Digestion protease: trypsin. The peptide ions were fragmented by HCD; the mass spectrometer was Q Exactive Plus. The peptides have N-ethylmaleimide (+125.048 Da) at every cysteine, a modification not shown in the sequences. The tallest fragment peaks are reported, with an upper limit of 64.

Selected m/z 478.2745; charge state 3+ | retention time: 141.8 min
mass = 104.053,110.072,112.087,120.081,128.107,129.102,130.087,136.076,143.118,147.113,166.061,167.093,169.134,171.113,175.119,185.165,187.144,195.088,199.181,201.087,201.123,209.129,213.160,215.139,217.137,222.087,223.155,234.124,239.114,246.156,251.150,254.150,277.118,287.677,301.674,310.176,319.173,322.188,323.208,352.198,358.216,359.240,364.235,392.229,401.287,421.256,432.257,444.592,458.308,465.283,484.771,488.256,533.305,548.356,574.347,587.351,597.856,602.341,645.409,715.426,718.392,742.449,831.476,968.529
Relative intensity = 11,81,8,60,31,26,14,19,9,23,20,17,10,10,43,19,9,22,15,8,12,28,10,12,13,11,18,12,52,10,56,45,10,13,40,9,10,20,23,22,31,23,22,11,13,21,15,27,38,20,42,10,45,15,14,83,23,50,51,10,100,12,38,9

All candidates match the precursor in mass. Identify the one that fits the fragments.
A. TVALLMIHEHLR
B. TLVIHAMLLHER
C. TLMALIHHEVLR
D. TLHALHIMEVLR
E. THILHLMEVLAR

E, which is THILHLMEVLAR. In terms of matched b and y ions, the counts are 3 for A, 2 for B, 2 for C, 3 for D and 18 for E.

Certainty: 0.99
Peaks accounted for: 104.053 [imm. M], 110.072 [imm. H], 112.087 [imm. R-NH3], 175.119 [y1], 185.165 [VL-CO internal], 213.160 [VL internal], 223.155 [HI-CO internal], 239.114 [b2], 246.156 [y2], 251.150 [HI internal], 301.674 [b5^2], 352.198 [b3], 358.216 [b6^2], 359.240 [y3], 364.235 [HIL internal], 444.592 [y11^3], 458.308 [y4], 465.283 [b4], 484.771 [y8^2], 488.256 [b8^2], 574.347 [a5], 587.351 [y5], 597.856 [y10^2], 602.341 [b5], 715.426 [b6], 718.392 [y6], 831.476 [y7], 968.529 [y8]